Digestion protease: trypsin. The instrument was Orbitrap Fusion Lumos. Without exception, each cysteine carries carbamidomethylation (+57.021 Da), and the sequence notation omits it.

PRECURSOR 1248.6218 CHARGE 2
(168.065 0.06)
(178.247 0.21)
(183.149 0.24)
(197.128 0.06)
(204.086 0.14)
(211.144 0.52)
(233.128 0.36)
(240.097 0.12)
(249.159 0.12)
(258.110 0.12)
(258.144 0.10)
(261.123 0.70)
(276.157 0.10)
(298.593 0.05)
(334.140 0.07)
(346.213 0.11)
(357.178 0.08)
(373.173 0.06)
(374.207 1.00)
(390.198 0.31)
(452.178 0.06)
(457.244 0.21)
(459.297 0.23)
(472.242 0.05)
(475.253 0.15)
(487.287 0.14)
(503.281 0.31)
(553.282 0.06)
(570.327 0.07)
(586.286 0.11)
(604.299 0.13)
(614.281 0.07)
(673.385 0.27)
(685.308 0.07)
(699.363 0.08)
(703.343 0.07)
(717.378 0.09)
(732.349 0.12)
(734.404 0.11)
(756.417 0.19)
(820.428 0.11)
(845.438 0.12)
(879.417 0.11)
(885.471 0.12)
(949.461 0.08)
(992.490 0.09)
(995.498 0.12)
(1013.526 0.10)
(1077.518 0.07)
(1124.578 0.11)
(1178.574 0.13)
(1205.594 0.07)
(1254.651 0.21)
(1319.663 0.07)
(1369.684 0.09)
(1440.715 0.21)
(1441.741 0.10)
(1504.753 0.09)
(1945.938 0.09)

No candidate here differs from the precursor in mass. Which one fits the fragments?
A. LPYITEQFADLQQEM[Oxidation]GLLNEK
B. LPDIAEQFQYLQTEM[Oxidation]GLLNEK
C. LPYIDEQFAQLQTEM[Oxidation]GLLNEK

A fits best. b and y ions matched: 16 for A, 9 for B and 12 for C.

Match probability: 0.99
Annotation: 276.157 -> y2 | 390.198 -> y3 | 503.281 -> y4 | 673.385 -> y6 | 820.428 -> y7 | 949.461 -> y8 | 1077.518 -> y9 | 1205.594 -> y10 | 1504.753 -> y13 | 211.144 -> b2 | 374.207 -> b3 | 487.287 -> b4 | 717.378 -> b6 | 845.438 -> b7 | 992.490 -> b8 | 1178.574 -> b10 | 258.144 -> y2-H2O | 373.173 -> y3-NH3 | 885.471 -> y8-CH4SO | 1013.526 -> y9-CH4SO | 1369.684 -> y12-CH4SO | 1945.938 -> y17-CH4SO | 570.327 -> b5-H2O | 699.363 -> b6-H2O | 183.149 -> a2 | 346.213 -> a3 | 459.297 -> a4 | 233.128 -> PY-CO internal | 240.097 -> EQ-H2O internal | 258.110 -> EQ internal | 261.123 -> PY internal | 334.140 -> FAD internal | 357.178 -> DLQ internal | 472.242 -> ITEQ internal | 475.253 -> PYIT internal | 604.299 -> PYITE internal